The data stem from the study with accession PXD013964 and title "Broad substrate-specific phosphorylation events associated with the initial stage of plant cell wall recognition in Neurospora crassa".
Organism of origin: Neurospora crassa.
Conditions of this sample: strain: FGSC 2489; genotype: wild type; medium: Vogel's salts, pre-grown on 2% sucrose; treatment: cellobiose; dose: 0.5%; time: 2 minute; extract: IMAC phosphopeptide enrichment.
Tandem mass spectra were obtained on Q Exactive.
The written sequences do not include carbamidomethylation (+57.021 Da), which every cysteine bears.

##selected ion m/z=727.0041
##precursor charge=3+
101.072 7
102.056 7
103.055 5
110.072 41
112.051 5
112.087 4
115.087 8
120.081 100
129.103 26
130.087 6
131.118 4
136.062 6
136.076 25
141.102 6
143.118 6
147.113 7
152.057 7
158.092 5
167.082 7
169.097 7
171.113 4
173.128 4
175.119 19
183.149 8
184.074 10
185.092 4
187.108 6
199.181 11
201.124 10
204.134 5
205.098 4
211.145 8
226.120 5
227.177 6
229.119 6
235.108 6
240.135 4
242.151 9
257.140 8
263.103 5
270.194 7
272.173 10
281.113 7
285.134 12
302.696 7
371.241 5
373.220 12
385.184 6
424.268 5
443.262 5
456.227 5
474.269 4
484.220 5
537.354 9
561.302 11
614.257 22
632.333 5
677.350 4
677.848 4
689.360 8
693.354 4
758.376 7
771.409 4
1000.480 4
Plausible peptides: none found
Neutral mass: 2177.990 Da